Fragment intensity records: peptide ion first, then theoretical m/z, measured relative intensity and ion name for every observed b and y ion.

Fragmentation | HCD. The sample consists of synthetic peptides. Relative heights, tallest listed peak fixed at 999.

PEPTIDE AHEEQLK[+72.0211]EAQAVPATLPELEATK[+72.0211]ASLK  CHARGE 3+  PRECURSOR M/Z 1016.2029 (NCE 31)
147.113 (209) <y1>,
209.103 (44) <b2>,
260.197 (40) <y2>,
338.146 (53) <b3>,
347.229 (67) <y3>,
454.727 (165) <b7(2+)>,
467.188 (6) <b4>,
519.249 (123) <b8(2+)>,
554.767 (105) <b9(2+)>,
595.247 (50) <b5>,
618.382 (5) <y5>,
618.796 (105) <b10(2+)>,
629.848 (92) <y11(2+)>,
654.315 (622) <b11(2+)>,
686.390 (65) <y12(2+)>,
703.849 (95) <b12(2+)>,
708.331 (147) <b6>,
719.430 (155) <y6>,
752.376 (14) <b13(2+)>,
772.432 (7) <y14(2+)>,
787.894 (16) <b14(2+)>,
790.467 (79) <y7>,
820.959 (282) <y15(2+)>,
894.960 (85) <b16(2+)>,
908.447 (171) <b7>,
919.509 (97) <y8>,
943.486 (98) <b17(2+)>,
1008.008 (173) <b18(2+)>,
1032.594 (295) <y9>,
1037.490 (104) <b8>,
1108.527 (123) <b9>,
1129.071 (91) <b20(2+)>,
1161.636 (57) <y10>,
1164.589 (14) <b21(2+)>,
1215.113 (16) <b22(2+)>,
1236.585 (66) <b10>,
1258.689 (999) <y11>,
1290.710 (20) <y23(2+)>,
1307.623 (158) <b11>,
1315.171 (351) <b23(2+)>,
1371.773 (70) <y12>,
1406.691 (522) <b12>,
1472.821 (111) <y13>,
1503.744 (28) <b13>,
1543.858 (12) <y14>,
1574.781 (12) <b14>,
1640.911 (372) <y15>,
1675.829 (14) <b15>,
1788.913 (32) <b16>

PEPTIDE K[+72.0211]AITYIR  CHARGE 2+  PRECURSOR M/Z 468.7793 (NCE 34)
175.119 (614) <y1>,
272.160 (415) <b2>,
288.203 (173) <y2>,
385.245 (110) <b3>,
451.266 (110) <y3>,
552.314 (561) <y4>,
665.398 (999) <y5>,
736.435 (839) <y6>

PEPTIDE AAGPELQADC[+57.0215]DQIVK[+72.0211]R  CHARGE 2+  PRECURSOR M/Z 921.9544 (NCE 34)
143.081 (143) <b2>,
175.119 (999) <y1>,
200.103 (85) <b3>,
297.156 (89) <b4>,
375.235 (719) <y2>,
426.198 (290) <b5>,
474.303 (767) <y3>,
539.282 (353) <b6>,
587.388 (267) <y4>,
667.341 (76) <b7>,
715.446 (946) <y5>,
738.378 (63) <b8>,
830.473 (365) <y6>,
850.917 (215) <y14(2+)>,
1700.827 (72) <y14>

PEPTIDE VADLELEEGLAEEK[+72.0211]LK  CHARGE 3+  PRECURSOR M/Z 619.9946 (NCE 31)
147.113 (801) <y1>,
171.113 (669) <b2>,
260.197 (218) <y2>,
286.140 (362) <b3>,
295.181 (24) <y4(2+)>,
359.703 (100) <y5(2+)>,
395.221 (60) <y6(2+)>,
451.763 (76) <y7(2+)>,
460.313 (411) <y3>,
528.266 (125) <b5>,
589.356 (343) <y4>,
641.350 (313) <b6>,
665.859 (74) <y11(2+)>,
718.398 (621) <y5>,
770.393 (54) <b7>,
789.435 (999) <y6>,
844.435 (150) <y14(2+)>,
856.435 (73) <b15(2+)>,
899.436 (172) <b8>,
902.519 (187) <y7>,
959.541 (237) <y8>,
1069.541 (37) <b10>,
1088.583 (94) <y9>,
1217.626 (41) <y10>

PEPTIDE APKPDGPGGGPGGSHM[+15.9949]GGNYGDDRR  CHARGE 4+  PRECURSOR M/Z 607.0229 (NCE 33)
166.114 (511) <y2(2+)>,
169.097 (765) <b2>,
175.119 (399) <y1>,
223.627 (807) <y3(2+)>,
297.192 (702) <b3>,
331.220 (477) <y2>,
391.183 (109) <y6(2+)>,
446.247 (134) <y3>,
448.204 (139) <y7(2+)>,
505.226 (359) <y9(2+)>,
509.272 (164) <b5>,
531.227 (742) <y15(3+)>,
550.234 (211) <y16(3+)>,
566.293 (220) <b6>,
569.241 (124) <y17(3+)>,
578.744 (397) <y10(2+)>,
603.265 (132) <b20(3+)>,
620.599 (457) <y19(3+)>,
639.607 (379) <y20(3+)>,
710.300 (999) <y22(3+)>,
747.811 (471) <y14(2+)>,
752.998 (284) <y23(3+)>,
796.337 (493) <y15(2+)>,
824.848 (311) <y16(2+)>,
834.410 (519) <b10>,
853.358 (299) <y17(2+)>,
881.869 (496) <y18(2+)>,
930.396 (349) <y19(2+)>,
958.906 (495) <y20(2+)>,
1016.420 (470) <y21(2+)>

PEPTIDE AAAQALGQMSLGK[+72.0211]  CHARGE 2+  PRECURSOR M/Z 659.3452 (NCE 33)
143.081 (370) <b2>,
214.119 (675) <b3>,
276.155 (82) <y2>,
342.177 (167) <b4>,
368.189 (39) <y6(2+)>,
389.239 (272) <y3>,
413.214 (131) <b5>,
453.242 (42) <y8(2+)>,
526.298 (32) <b6>,
583.320 (903) <b7>,
711.378 (999) <b8>,
1042.535 (236) <b11>

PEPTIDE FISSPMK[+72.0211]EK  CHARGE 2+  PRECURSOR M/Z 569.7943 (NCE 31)
147.113 (206) <y1>,
261.160 (318) <b2>,
276.155 (49) <y2>,
348.192 (78) <b3>,
352.686 (49) <y5(2+)>,
432.220 (33) <b7(2+)>,
435.224 (22) <b4>,
476.271 (141) <y3>,
607.312 (42) <y4>,
663.317 (32) <b6>,
704.365 (435) <y5>,
791.397 (138) <y6>,
863.433 (59) <b7>,
878.429 (999) <y7>,
991.513 (32) <y8>

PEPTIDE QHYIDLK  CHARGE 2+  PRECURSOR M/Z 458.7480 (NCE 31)
147.113 (605) <y1>,
260.197 (999) <y2>,
266.125 (63) <b2>,
326.189 (1) <y5(2+)>,
375.224 (106) <y3>,
394.719 (38) <y6(2+)>,
429.188 (44) <b3>,
488.308 (54) <y4>,
542.272 (12) <b4>,
651.371 (209) <y5>,
657.299 (24) <b5>,
770.383 (24) <b6>,
788.430 (19) <y6>

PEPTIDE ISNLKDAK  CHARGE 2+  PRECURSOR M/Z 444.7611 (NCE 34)
147.113 (237) <y1>,
201.123 (92) <b2>,
218.150 (31) <y2>,
315.166 (806) <b3>,
333.177 (34) <y3>,
428.250 (162) <b4>,
461.272 (999) <y4>,
574.356 (451) <y5>,
775.431 (45) <y7>

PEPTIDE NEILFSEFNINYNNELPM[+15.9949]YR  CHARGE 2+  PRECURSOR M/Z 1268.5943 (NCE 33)
175.119 (510) <y1>,
244.093 (886) <b2>,
338.182 (95) <y2>,
357.177 (999) <b3>,
470.261 (187) <b4>,
582.270 (777) <y4>,
617.329 (69) <b5>,
695.354 (113) <y5>,
824.397 (58) <y6>,
938.440 (68) <y7>,
1052.483 (147) <y8>,
1207.599 (56) <b10>,
1215.546 (139) <y9>,
1329.589 (211) <y10>,
1556.716 (57) <y12>

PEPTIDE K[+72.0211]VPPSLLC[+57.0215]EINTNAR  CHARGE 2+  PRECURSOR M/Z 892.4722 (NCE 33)
175.119 (999) <y1>,
300.192 (519) <b2>,
461.247 (115) <y4>,
575.290 (369) <y5>,
688.374 (454) <y6>,
817.416 (667) <y7>,
1290.647 (92) <y11>,
1538.788 (132) <b13>

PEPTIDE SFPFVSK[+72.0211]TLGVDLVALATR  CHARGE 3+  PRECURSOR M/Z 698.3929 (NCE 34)
175.119 (200) <y1>,
235.108 (88) <b2>,
276.167 (109) <y2>,
332.160 (37) <b3>,
347.204 (225) <y3>,
460.288 (370) <y4>,
531.325 (999) <y5>,
578.297 (62) <b5>,
630.393 (577) <y6>,
732.393 (62) <b13(2+)>,
743.477 (229) <y7>,
858.504 (576) <y8>,
957.573 (147) <y9>,
1014.594 (437) <y10>,
1127.678 (99) <y11>,
1228.726 (59) <y12>,
1350.694 (35) <b12>,
1515.874 (37) <y14>